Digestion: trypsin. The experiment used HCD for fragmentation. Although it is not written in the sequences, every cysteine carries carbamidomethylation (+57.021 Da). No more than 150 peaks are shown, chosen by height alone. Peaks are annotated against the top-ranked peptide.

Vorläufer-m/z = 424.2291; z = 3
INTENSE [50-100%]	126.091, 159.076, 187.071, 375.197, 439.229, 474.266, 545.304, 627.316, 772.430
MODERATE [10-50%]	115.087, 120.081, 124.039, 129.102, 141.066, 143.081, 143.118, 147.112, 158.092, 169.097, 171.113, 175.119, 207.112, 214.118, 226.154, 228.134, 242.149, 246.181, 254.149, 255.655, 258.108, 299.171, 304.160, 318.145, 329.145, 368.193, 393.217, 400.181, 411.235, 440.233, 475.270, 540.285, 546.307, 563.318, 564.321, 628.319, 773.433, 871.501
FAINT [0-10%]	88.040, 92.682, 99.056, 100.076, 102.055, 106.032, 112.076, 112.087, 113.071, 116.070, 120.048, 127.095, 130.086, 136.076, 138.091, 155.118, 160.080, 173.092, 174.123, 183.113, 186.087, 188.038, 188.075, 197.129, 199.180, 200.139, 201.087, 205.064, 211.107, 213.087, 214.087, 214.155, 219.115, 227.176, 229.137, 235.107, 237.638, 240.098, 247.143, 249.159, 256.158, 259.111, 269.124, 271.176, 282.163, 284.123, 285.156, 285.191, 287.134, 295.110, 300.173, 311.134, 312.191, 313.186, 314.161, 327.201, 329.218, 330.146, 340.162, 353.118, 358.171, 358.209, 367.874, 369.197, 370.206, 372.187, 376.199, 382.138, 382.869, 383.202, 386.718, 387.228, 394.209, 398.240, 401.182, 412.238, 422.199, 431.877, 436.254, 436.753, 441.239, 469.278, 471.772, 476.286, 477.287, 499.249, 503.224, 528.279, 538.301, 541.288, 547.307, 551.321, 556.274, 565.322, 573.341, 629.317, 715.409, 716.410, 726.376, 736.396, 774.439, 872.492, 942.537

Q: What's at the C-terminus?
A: Arginine (R).

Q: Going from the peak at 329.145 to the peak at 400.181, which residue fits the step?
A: The residue mass of alanine (A) is 71.037, which matches the gap of 71.036.

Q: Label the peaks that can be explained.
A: 175.119 (y1 +R) | 304.160 (y2 +E) | 375.197 (y3 +A) | 474.266 (y4 +V) | 237.638 (y4^2) | 545.304 (y5 +A) | 715.409 (y6 +K[+42.0106]) | 358.209 (y6^2) | 772.430 (y7 +G) | 386.718 (y7^2) | 871.501 (y8 +V) | 436.254 (y8^2) | 942.537 (y9 +A) | 471.772 (y9^2) | 187.071 (b2 +DA) | 258.108 (b3 +A) | 329.145 (b4 +A) | 400.181 (b5 +A) | 499.249 (b6 +V) | 556.274 (b7 +G) | 726.376 (b8 +K[+42.0106]) | 158.092 (y1-NH3) | 287.134 (y2-NH3) | 358.171 (y3-NH3) | 528.279 (y5-NH3) | 240.098 (b3-H2O) | 311.134 (b4-H2O) | 88.040 (a1) | 159.076 (a2) | 372.187 (a5) | 214.118 (internal AAA) | 228.134 (internal AVG) | 242.149 (internal AAV) | 285.156 (internal AAAA) | 299.171 (internal GK[+42.0106]A) | 313.186 (internal AAAV) | 327.201 (internal VGK[+42.0106]) | 398.240 (internal AVGK[+42.0106]) | 102.055 (imm(E)) | 112.087 (imm(R-NH3)) | 126.091 (imm(K(ac)-NH3)) | 143.118 (imm(K(ac))) | 127.095 (imm(K(ac)-NH3) M+1) | 160.080 (a2 M+1) | 188.075 (b2 M+1) | 229.137 (internal AVG M+1) | 259.111 (b3 M+1) | 300.173 (internal GK[+42.0106]A M+1) | 330.146 (b4 M+1) | 376.199 (y3 M+1) | 401.182 (b5 M+1) | 436.753 (y8^2 M+1) | 475.270 (y4 M+1) | 546.307 (y5 M+1) | 547.307 (y5 M+2) | 716.410 (y6 M+1) | 773.433 (y7 M+1) | 774.439 (y7 M+2)

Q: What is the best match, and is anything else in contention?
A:
- DAAAAVGK[+42.0106]AVAER	0.90

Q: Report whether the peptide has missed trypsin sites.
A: Zero missed sites.

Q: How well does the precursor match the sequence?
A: The expected m/z is 424.2298, making the error -1.8 ppm.